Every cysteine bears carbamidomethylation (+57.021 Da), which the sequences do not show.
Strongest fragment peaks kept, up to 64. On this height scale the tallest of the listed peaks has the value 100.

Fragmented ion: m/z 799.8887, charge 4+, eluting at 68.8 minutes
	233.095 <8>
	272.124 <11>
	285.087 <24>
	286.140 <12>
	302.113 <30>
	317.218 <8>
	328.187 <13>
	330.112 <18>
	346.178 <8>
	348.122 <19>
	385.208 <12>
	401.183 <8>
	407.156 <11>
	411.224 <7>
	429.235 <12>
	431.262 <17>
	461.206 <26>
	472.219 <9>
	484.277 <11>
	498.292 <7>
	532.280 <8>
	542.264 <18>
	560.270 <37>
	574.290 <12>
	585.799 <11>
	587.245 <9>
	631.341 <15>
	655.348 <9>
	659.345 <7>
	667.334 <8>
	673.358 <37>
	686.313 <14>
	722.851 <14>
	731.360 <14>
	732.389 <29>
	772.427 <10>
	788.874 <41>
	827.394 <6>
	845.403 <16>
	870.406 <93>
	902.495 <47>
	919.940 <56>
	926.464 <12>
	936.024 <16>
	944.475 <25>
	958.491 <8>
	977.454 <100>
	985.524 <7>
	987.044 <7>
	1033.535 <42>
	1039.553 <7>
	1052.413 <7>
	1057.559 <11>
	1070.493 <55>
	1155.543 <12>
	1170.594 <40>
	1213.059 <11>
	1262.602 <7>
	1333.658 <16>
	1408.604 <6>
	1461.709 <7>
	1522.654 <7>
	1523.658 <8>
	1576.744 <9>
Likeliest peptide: LVDTMIVDGLWDVYN[Deamidated]QYHMGITAENVAK [50%]; or LVDTMLVDGLWDVYN[Deamidated]QYHMGITAENVAK [50%]
Mass alone cannot separate the I and L versions.
Precursor neutral mass: 3195.526 Da
Matched peaks (top candidate):
y17++: 977.454
y15++: 870.406
y16++: 919.940
y18++: 1070.493
y9+: 902.495
y10+: 1033.535
y14++: 788.874
y11+: 1170.594
b5+: 560.270
b6+: 673.358
WD internal: 302.113
y7+: 732.389
DTMI internal: 461.206
b9+: 944.475
DTM internal: 348.122
DTM-H2O internal: 330.112
b5-H2O+: 542.264
y4+: 431.262
y12+: 1333.658
y6+: 631.341
y13++: 731.360
y13-NH3++: 722.851
b3+: 328.187
DGL internal: 286.140
y20++: 1155.543
b4+: 429.235
b9-H2O+: 926.464
IVDG internal: 385.208
b10+: 1057.559
YN[Deamidated]Q internal: 407.156
y21++: 1213.059
y11++: 585.799
VDG internal: 272.124
b7+: 772.427
y14+: 1576.744
b6-H2O+: 655.348
DGLW internal: 472.219
y3+: 317.218
TM internal: 233.095
TMI internal: 346.178
WDV internal: 401.183
a5+: 532.280
y12++: 667.334
b10-H2O+: 1039.553
b4-H2O+: 411.224
y22++: 1262.602
y13+: 1461.709

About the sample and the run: The origin of the sample is Cupriavidus necator H16. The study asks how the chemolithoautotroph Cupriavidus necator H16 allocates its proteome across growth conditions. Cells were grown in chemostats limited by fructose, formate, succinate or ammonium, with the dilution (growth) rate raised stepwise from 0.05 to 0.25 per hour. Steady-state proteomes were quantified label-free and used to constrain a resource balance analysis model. The sample: strain: H16 (DSM 428); genome: GCA_000009285.2; material: whole cells; setting: chemostat steady state; medium: minimal medium, ammonium limitation (fructose carbon source); dilution rate: 0.20 per hour. Peptides were produced with trypsin as the protease. The measurements used Q Exactive HF as the mass spectrometer and HCD for fragmentation.